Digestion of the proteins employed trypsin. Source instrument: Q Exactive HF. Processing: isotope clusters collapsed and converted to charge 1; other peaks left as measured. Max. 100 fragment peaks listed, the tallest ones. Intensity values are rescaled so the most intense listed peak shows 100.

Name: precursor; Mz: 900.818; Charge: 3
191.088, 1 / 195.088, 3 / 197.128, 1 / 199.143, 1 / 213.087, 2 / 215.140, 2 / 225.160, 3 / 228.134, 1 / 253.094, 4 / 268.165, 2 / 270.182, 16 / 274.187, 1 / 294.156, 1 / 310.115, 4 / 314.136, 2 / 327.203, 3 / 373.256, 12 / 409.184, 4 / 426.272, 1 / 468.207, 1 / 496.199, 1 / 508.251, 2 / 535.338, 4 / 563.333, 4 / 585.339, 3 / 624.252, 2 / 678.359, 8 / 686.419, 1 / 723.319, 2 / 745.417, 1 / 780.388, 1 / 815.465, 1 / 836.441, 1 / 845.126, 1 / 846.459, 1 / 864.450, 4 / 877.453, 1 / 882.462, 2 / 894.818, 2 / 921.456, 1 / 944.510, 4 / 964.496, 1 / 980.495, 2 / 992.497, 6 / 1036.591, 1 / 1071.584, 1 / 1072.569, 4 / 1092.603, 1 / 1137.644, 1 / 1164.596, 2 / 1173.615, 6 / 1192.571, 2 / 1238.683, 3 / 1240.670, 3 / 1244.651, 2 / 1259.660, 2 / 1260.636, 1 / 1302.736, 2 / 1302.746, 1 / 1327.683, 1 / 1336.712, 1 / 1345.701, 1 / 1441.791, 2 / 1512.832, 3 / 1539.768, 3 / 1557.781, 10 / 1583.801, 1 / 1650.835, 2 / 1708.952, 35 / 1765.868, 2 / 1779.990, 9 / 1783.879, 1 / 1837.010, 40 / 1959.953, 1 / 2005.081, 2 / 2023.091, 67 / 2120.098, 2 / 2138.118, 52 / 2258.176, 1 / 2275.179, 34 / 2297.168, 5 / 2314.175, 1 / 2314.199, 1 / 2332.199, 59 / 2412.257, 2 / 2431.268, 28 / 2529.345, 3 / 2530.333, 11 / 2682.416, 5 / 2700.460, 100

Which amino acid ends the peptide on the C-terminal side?
Arginine (R).

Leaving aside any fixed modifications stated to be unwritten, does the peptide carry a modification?
No modification to report.

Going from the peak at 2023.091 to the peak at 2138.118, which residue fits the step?
Here the gap is 115.027, a match for aspartate (D) with its residue mass of 115.027.

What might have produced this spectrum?
- AVVVGHDWGAPVAWTTAQLRPDVVR - 0.99

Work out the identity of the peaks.
internal GH = 195.088, internal PV = 197.128, internal VV = 199.143, internal PD = 213.087, internal HD = 253.094, internal APV = 268.165, b3 = 270.182, y2 = 274.187, internal VGH = 294.156, internal GHD = 310.115, y3 = 373.256, internal VGHD = 409.184, b5 = 426.272, a6 = 535.338, b6 = 563.333, y5 = 585.339, b7 = 678.359, y15-NH3++ = 846.459, precursor-H2O+++ = 894.818, b9 = 921.456, a10 = 964.496, b10 = 992.497, y9-NH3 = 1036.591, y10-NH3 = 1137.644, b22++ = 1164.596, y11-NH3 = 1238.683, b13 = 1259.660, y12 = 1441.791, y13 = 1512.832, y15 = 1708.952, y16 = 1779.990, y17 = 1837.010, y18-H2O = 2005.081, y18 = 2023.091, y19-H2O = 2120.098, y19 = 2138.118, y20 = 2275.179, y21-H2O = 2314.175, y21 = 2332.199, y22 = 2431.268, y23 = 2530.333

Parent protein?
Soluble epoxide hydrolase (SRIMR7_36265, A0ABY3ZBC9), residues 622 to 646.

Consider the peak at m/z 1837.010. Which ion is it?
The m/z 1837.010 peak is y17, meaning the last 17 residues (GAPVAWTTAQLRPDVVR), charge 1+.

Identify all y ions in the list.
y2, y3, y5, y12, y13, y15, y16, y17, y18, y19, y20, y21, y22 and y23.